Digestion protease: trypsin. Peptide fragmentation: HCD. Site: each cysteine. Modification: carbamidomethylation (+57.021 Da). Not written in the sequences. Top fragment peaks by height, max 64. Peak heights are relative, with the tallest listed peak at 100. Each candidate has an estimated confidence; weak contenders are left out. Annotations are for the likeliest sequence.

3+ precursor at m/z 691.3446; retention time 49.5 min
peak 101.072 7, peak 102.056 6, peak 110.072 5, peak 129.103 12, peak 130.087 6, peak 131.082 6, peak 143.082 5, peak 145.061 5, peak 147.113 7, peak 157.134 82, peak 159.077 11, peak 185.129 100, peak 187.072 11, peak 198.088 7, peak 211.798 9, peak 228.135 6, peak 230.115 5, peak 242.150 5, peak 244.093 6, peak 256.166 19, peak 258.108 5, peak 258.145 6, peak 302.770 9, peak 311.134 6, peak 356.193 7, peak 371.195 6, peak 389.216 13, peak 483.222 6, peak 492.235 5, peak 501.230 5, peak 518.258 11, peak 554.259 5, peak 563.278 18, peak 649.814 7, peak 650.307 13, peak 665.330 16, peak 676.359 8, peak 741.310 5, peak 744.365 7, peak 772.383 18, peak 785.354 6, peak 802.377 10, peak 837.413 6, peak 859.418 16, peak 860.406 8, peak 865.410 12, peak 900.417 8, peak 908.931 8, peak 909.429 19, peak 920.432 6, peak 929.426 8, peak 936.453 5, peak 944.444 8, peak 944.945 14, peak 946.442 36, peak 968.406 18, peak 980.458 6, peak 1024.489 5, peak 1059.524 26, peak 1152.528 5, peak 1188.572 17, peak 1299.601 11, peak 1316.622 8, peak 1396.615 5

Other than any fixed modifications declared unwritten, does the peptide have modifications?
No, none to report.

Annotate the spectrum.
{"185.129": "b(2)", "157.134": "a(2)", "946.442": "y(8)", "1059.524": "y(9)", "256.166": "b(3)", "772.383": "y(14)^2", "1188.572": "y(10)", "859.418": "y(7)", "665.330": "y(5)", "944.945": "y(18)^2 isotope", "389.216": "y(3)", "650.307": "y(11)-NH3^2", "865.410": "y(16)^2", "129.103": "y(1)-H2O", "518.258": "y(4)", "187.072": "int. GE", "1299.601": "y(11)-NH3", "159.077": "int. AS", "802.377": "y(6)", "929.426": "y(8)-NH3", "900.417": "y(17)-NH3^2", "944.444": "y(18)^2", "1316.622": "y(11)", "908.931": "y(17)^2", "649.814": "y(11)-H2O^2", "147.113": "y(1)", "356.193": "int. GGLQ", "101.072": "imm. Q", "102.056": "imm. E", "130.087": "y(1)-NH3", "131.082": "int. AS-CO", "258.145": "y(2)-NH3", "371.195": "int. LQE", "244.093": "int. EN", "785.354": "y(6)-NH3", "228.135": "int. GGL", "501.230": "y(4)-NH3", "230.115": "int. AAS", "143.082": "int. AA", "110.072": "imm. H", "145.061": "int. SG", "258.108": "int. QE", "242.150": "int. LQ"}

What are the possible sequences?
LAASGEGGLQELSGHFENQK (0.99)

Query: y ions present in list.
y1, y3, y4, y5, y6, y7, y8, y9, y10, y11, y14, y16, y17 and y18.

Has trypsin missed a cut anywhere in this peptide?
Zero missed sites.

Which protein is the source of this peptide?
Drebrin (Dbn1, Q9QXS6, Mus musculus), residues 43 to 62 (other genes whose proteins hold it: 1).